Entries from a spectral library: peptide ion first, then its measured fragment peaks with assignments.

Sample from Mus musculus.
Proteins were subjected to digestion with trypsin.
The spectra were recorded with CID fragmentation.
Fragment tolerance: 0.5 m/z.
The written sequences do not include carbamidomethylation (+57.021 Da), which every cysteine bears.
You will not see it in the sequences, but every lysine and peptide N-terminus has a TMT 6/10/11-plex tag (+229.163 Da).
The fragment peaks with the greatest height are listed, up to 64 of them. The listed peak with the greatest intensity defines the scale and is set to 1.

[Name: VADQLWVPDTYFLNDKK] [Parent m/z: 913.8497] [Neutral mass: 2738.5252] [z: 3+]
mass Abund Annotation
850.10 1.00 y_10²⁺
744.04 0.67 y_8²⁺
1113.45 0.52 y_14²⁺
1041.32 0.45 b_7
515.17 0.40 b_3
367.29 0.37 y_2²⁺
992.83 0.34 y_12²⁺
1293.29 0.30
1292.04 0.30
899.66 0.29 y_11²⁺
756.22 0.27 b_5
1105.06 0.25
1042.37 0.23 b_7 M+1
942.27 0.19 b_6
1699.67 0.18 y_10 M+1
1698.64 0.17 y_10
908.00 0.15 precursor-H2O³⁺
887.60 0.14
943.31 0.13 b_6 M+1
643.18 0.12 b_4
733.36 0.12 y_2
1254.32 0.11
1206.14 0.11 y_16²⁺
1256.19 0.10
757.23 0.10 b_5 M+1
1049.15 0.10 y_13²⁺
1253.36 0.10 b_9
1104.10 0.09 y_14-H2O²⁺
516.16 0.09 b_3 M+1
841.33 0.08 y_10-NH3²⁺ or y_10-H2O²⁺
962.23 0.08 y_4
1182.89 0.07
329.34 0.06
1283.23 0.06
1075.48 0.06 y_5
1206.80 0.06
644.17 0.06 b_4 M+1
1284.34 0.06
1255.36 0.06
1043.53 0.05
861.64 0.05
1171.35 0.05
1092.63 0.05
1222.48 0.05 y_6
1170.62 0.05 y_15²⁺
1700.63 0.05
376.22 0.05 y_1
728.09 0.04
963.25 0.04 y_4 M+1
400.22 0.04 b_2
862.55 0.04
734.44 0.04 y_2 M+1
893.08 0.03
693.23 0.03 y_7²⁺
1162.00 0.03
481.96 0.03
1207.49 0.03
611.80 0.03 y_6²⁺
1076.62 0.03 y_5 M+1
896.54 0.03
471.65 0.03
878.54 0.03
898.38 0.03
576.32 0.03
Assignment confidence: 99%

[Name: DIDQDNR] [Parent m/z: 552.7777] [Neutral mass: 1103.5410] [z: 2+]
mass Abund Annotation
547.08 1.00
538.37 0.62
816.25 0.48 b_5
289.27 0.33 y_2
502.79 0.32
573.24 0.30 b_3
544.00 0.24 precursor-H2O²⁺
532.20 0.21 y_4
533.58 0.16
542.52 0.13
713.25 0.11
576.23 0.11
357.29 0.09
540.66 0.08
817.15 0.08 b_5 M+1
521.54 0.08
830.31 0.06
413.89 0.06
272.17 0.06 y_2-NH3
541.37 0.06
404.22 0.05 y_3
546.42 0.05
526.75 0.04
684.53 0.04
534.73 0.04
626.68 0.04
517.82 0.04
459.28 0.04
499.92 0.04
535.40 0.04
943.33 0.04
701.40 0.03 b_4
450.87 0.03
627.47 0.03
760.24 0.03 y_6
574.26 0.03 b_3 M+1
504.35 0.03
615.19 0.03
415.81 0.03
714.25 0.03
519.12 0.03
502.12 0.03
401.32 0.03
577.17 0.03
930.29 0.03 b_6
605.34 0.02
458.38 0.02 b_2
396.23 0.02
329.19 0.02
463.76 0.02
345.33 0.02 b_1
556.12 0.02
493.77 0.02
826.33 0.02
536.57 0.02
618.33 0.02
847.32 0.02
530.58 0.02
539.39 0.02
430.16 0.02
831.32 0.02
514.13 0.02
948.28 0.02
175.17 0.02 y_1
Assignment confidence: 99%

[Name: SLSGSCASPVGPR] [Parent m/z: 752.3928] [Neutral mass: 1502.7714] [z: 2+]
mass Abund Annotation
743.36 1.00 precursor-H2O²⁺
1074.44 0.67 y_11
979.29 0.58 b_8
1175.56 0.46 b_10
1187.61 0.44 y_12
987.42 0.43 y_10
737.28 0.35
1346.48 0.33
1274.62 0.28
525.27 0.26 y_5
892.28 0.25 b_7
517.23 0.25 b_3
317.23 0.24 b_1
1348.51 0.24
1349.57 0.23
430.24 0.23 b_2
734.38 0.22
1347.50 0.20
731.32 0.19
1232.61 0.18 b_11
612.29 0.16 y_6
706.75 0.16
1345.46 0.16
821.30 0.14 b_6
683.21 0.13 y_7
312.19 0.13 y_3-NH3
843.29 0.13 y_8
930.28 0.13 y_9
574.22 0.12 b_4
230.27 0.11
508.24 0.11 y_5-NH3
661.17 0.11 b_5
728.34 0.10
402.29 0.10 a_2
961.31 0.09 b_8-H2O
289.15 0.07 a_1
721.23 0.07
980.34 0.07 b_8 M+1
726.09 0.06
951.24 0.06
329.20 0.05 y_3
1147.40 0.05
717.02 0.05
489.25 0.05 a_3
491.24 0.04
633.34 0.04 a_5
1350.59 0.04
255.18 0.03 y_2-NH3
1076.28 0.03
1157.61 0.03 b_10-H2O
412.19 0.03 b_2-H2O
465.15 0.03
594.31 0.03
722.20 0.03
793.29 0.03 a_6
1329.32 0.03
738.17 0.03
730.27 0.03
1328.44 0.03
526.21 0.02 y_5 M+1
719.43 0.02
803.24 0.02 b_6-H2O
490.17 0.02
738.84 0.02
Assignment confidence: 99%

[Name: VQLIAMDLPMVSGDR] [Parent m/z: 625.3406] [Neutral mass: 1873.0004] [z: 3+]
mass Abund Annotation
557.43 1.00 b_8²⁺
761.09 0.71 y_7
381.38 0.39 y_7²⁺
764.60 0.37 b_12²⁺
762.16 0.36 y_7 M+1
500.90 0.35 b_7²⁺
720.83 0.28 b_11²⁺
443.33 0.18
434.08 0.17 y_4
616.40 0.16
377.71 0.13 b_5²⁺
347.08 0.13 y_3
1000.27 0.13 b_7
754.19 0.13 b_5
1114.33 0.11
1001.28 0.11
376.21 0.11
685.19 0.10
749.94 0.10
1113.26 0.10 b_8
755.43 0.09
437.79 0.09 y_8²⁺
683.18 0.09 b_4
721.73 0.08
671.40 0.07
532.99 0.07 y_5
684.13 0.07
605.98 0.07
596.46 0.07
604.91 0.06
989.15 0.06 y_9
561.19 0.06
610.50 0.06
569.16 0.06
607.14 0.06
990.26 0.05
608.00 0.05
613.60 0.05
619.17 0.05
711.81 0.05
533.94 0.05
318.00 0.05
570.23 0.04
693.00 0.04
763.17 0.04
342.06 0.04
662.62 0.04
1002.32 0.04
434.99 0.04 y_4 M+1
603.56 0.04
619.96 0.04
712.47 0.03
693.87 0.03
579.62 0.03
875.07 0.03
576.01 0.03
750.84 0.03
874.15 0.03 y_8
672.20 0.03
342.81 0.03
505.32 0.03
664.01 0.03 y_6
611.80 0.03
703.21 0.03
Assignment confidence: 99%